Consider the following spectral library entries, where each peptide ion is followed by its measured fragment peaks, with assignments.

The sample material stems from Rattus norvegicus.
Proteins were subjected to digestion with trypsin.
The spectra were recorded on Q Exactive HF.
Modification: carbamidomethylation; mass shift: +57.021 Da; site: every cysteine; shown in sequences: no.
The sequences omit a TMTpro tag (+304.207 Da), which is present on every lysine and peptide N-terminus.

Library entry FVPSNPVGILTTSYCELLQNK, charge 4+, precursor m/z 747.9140
136.076	7	imm. Y
169.133	10	int(VP-CO)
197.128	3	int(VP)
254.150	11	int(PVG)
281.124	7	int(PSN-H2O)
290.080	6	int(CE)
299.135	5	int(PSN)
305.214	5	intact tag
367.234	3	int(PVGI)
388.288	6	?
403.164	5	int(CEL)
451.320	20	y1
452.283	13	b1
523.356	3	a2
548.336	3	y2-NH3
551.351	57	b2
565.363	38	y2
675.411	6	y3-H2O
676.395	17	y3-NH3
693.421	34	y3
717.425	10	b4-H2O
735.437	10	b4
789.479	4	y4-NH3
806.505	21	y4
821.484	5	a5
831.468	13	b5-H2O
849.478	100	b5
919.589	7	y5
946.531	10	b6
1000.579	5	?
1017.606	4	a7
1028.574	3	b7-NH3
1045.600	10	b7
1048.632	5	y6
1085.595	7	b8-NH3
1102.621	24	b8
1208.663	6	y7
1215.705	10	b9
1328.790	4	b10
1429.836	3	b11
Certainty: confident

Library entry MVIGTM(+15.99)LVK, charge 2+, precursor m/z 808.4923
110.071	15	?
120.081	9	?
136.076	9	?
143.118	9	?
230.170	15	?
233.180	7	?
305.214	14	intact tag
308.172	11	?
323.225	9	?
436.255	28	b1
443.193	7	?
451.320	42	y1
471.188	11	?
507.329	6	a2
535.323	31	b2
538.352	20	?
550.388	10	y2
620.413	8	a3
648.407	24	b3
663.472	8	y3
705.430	8	b4
720.494	9	?
738.448	11	?
746.509	8	y4-CH4SO
806.477	10	b5
889.514	9	b6-CH4SO
904.579	19	y6-CH4SO
968.577	9	y6
1002.597	10	b7-CH4SO
1017.663	12	y7-CH4SO
1101.666	11	b8-CH4SO
1116.732	7	y8-CH4SO
1333.820	6	?
1390.841	36	?
1396.859	47	?
1454.840	11	?
1459.858	18	?
1481.901	6	?
1551.978	100	?
1615.973	44	parent
Certainty: confident